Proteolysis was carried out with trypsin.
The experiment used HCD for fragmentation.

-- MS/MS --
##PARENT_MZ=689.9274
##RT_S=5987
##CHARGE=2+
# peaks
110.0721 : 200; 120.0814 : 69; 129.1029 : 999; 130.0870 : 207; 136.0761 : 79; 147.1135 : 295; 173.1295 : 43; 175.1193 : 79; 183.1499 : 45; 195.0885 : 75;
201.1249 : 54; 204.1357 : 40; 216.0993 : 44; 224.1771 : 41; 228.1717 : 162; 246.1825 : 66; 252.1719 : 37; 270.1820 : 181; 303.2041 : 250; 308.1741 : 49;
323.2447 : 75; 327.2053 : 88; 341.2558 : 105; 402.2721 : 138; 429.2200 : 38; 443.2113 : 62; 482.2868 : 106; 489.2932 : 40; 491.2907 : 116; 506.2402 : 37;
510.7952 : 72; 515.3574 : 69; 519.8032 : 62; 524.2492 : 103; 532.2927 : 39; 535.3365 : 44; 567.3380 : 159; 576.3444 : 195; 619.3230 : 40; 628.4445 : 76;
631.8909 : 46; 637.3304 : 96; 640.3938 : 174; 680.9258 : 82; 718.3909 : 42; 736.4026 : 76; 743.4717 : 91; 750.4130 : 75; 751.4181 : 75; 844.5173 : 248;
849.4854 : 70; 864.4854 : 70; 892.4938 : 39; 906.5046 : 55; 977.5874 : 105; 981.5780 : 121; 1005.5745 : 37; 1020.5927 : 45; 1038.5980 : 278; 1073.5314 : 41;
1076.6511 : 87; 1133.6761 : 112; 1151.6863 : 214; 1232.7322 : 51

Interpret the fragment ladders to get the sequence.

The 2+ precursor at m/z 689.9274 corresponds to a neutral mass of 1377.840 Da.

Take water plus a proton (19.018) as the start and read the y series from the C-terminus:
y1 147.1135: +128.0957 = K
y2 246.1825: +99.0690 = V
y3 303.2041: +57.0216 = G
y4 402.2721: +99.0680 = V
y5 515.3574: +113.0853 = L/I
y6 628.4445: +113.0871 = L/I
y7 743.4717: +115.0272 = D
y8 844.5173: +101.0456 = T
y9 981.5780: +137.0607 = H
y10 1038.5980: +57.0200 = G
y11 1151.6863: +113.0883 = L/I
How far from the last y ion to MH+? 227.16 = a gap consistent with K + V

Take a proton (1.007) as the start and read the b series from the N-terminus:
b2 228.1717: +227.1644 = a gap consistent with K + V
b3 341.2558: +113.0841 = L/I
b5 535.3365: +194.0807 = a gap consistent with G + H
b7 751.4181: +216.0816 = a gap consistent with D + T, or E + S
b9 977.5874: +226.1693 = tentatively L/I + L/I
b10 1076.6511: +99.0637 = V
b11 1133.6761: +57.0250 = G
b12 1232.7322: +99.0561 = V
From the end of the b ladder to the whole peptide (MH+, less water): 128.10 = K

These singly charged ions give only part of the sequence: [227.1644 Da]LGHTDLLVGVK. L = Leu or Ile.

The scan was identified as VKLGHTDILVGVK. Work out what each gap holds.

Gap 227.1644 -> VK (227.163)
Calculated mass 1377.834 Da; observed 1377.840 Da.

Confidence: almost certain
Peak identities: H immonium 110.0721, y1-H2O 129.1029, y1-NH3 130.0870, y1 147.1135, internal GH 195.0885, b2 228.1717, y2 246.1825, internal LVG 270.1820, y3 303.2041, internal LGH 308.1741, b3-H2O 323.2447, b3 341.2558, y4 402.2721, y9-H2O++ 482.2868, b9++ 489.2932, y9++ 491.2907, y10-H2O++ 510.7952, y5 515.3574, y10++ 519.8032, b5 535.3365, b11++ 567.3380, y11++ 576.3444, y6 628.4445, y12++ 640.3938, precursor-H2O++ 680.9258, y7 743.4717, b7 751.4181, y8 844.5173, b9 977.5874, y9 981.5780, y10-H2O 1020.5927, y10 1038.5980, b10 1076.6511, b11 1133.6761, y11 1151.6863, b12 1232.7322